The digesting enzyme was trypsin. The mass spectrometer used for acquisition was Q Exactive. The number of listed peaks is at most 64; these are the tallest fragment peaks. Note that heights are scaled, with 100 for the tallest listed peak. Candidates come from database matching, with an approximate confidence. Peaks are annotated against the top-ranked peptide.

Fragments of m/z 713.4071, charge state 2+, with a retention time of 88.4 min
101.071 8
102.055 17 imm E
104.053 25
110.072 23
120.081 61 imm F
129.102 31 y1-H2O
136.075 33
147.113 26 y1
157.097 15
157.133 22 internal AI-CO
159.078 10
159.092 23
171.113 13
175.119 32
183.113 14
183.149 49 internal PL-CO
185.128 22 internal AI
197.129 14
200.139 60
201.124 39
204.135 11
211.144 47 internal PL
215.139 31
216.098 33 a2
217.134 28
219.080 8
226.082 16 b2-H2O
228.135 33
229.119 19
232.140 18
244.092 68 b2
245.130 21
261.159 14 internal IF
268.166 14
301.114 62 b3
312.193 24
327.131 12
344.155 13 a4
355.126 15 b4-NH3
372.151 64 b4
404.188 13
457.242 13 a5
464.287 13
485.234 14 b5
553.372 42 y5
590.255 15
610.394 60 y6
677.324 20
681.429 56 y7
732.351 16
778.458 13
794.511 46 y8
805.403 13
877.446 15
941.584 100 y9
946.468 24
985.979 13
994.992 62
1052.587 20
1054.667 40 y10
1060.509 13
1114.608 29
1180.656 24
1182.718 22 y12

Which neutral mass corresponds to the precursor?
Neutral mass = 2 × (m/z − 1.00728) = 1424.800 Da.

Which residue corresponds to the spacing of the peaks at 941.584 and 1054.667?
Gap: 113.083 | Match: leucine or isoleucine (L/I) | Residue mass: 113.084

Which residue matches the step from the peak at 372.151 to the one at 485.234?
The interval measures 113.083 and matches leucine or isoleucine (L/I), residue mass 113.084.

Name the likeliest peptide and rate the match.
* NEGAIFLAGPPLVK: 0.99